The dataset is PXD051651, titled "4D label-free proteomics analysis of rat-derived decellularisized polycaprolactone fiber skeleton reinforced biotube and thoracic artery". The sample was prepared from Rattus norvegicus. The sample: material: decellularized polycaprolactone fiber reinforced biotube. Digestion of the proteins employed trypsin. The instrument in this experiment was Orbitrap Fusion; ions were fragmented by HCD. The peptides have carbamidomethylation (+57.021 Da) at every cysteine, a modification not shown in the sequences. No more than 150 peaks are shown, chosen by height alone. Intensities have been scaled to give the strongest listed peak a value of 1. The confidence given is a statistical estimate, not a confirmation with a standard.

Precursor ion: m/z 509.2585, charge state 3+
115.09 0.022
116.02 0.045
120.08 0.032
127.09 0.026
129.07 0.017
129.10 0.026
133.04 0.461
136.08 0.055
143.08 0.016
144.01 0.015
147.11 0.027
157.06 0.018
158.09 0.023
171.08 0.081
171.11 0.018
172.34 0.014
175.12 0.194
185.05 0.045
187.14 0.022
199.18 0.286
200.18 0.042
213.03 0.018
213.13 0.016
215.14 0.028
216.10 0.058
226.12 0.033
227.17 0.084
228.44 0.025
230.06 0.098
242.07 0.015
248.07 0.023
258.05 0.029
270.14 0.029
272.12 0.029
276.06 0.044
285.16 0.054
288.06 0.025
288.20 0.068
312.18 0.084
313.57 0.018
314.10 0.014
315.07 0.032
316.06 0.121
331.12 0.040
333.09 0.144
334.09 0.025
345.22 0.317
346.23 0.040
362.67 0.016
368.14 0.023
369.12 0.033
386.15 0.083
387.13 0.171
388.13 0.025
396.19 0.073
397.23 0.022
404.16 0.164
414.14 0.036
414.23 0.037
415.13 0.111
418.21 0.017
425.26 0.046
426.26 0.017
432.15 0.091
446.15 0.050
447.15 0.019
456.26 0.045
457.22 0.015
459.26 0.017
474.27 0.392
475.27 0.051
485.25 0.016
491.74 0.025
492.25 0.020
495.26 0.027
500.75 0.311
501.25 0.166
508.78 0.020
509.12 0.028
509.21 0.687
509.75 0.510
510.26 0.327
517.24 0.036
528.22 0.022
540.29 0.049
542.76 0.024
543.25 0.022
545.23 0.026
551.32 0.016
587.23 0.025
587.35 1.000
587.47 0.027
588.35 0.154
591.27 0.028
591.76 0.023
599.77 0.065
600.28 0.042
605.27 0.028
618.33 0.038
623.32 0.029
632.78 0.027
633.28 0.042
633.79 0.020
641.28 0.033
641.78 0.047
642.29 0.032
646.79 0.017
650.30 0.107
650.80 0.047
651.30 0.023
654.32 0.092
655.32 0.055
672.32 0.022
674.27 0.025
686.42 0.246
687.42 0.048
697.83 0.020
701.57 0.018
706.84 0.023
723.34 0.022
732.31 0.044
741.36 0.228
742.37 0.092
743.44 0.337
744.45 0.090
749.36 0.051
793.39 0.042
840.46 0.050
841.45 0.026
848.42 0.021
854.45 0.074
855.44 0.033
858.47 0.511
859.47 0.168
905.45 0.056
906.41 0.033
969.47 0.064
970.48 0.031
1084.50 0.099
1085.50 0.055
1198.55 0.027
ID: LLTNDDLSNDIHR, confident, 99%
Modifications: none
Formula: C63H104N20O24
Monoisotopic mass: 1524.7532 Da
Source protein: 25-hydroxycholesterol 7-alpha-hydroxylase (Cyp7b1, Q63688)
Observed mass: 1524.754 Da
Assignments:
- y1, 175.12
- y2, 312.18
- y3, 425.26
- y3(2+), 213.13
- y4, 540.29
- y5, 654.32
- y6, 741.36
- y7, 854.45
- y8, 969.47
- y9, 1084.50
- y9(2+), 542.76
- y10, 1198.55
- y10(2+), 599.77
- y11(2+), 650.30
- y12(2+), 706.84
- b2, 227.17
- b6, 672.32
- y1-NH3, 158.09
- y6-H2O, 723.34
- y6-NH3(2+), 362.67
- y10-NH3(2+), 591.27
- y11-H2O(2+), 641.28
- y11-NH3(2+), 641.78
- y12-H2O(2+), 697.83
- a2, 199.18
- int TND, 331.12
- int TNDD, 446.15
- a2 isotope, 200.18
- y3 isotope, 426.26
- y9(2+) isotope, 543.25
- y10(2+) isotope, 600.28
- y11-NH3(2+) isotope, 642.29
- y11(2+) isotope, 650.80
- y11(2+) 2nd isotope, 651.30
- y5 isotope, 655.32
- y6 isotope, 742.37
- y8 isotope, 970.48
- y9 isotope, 1085.50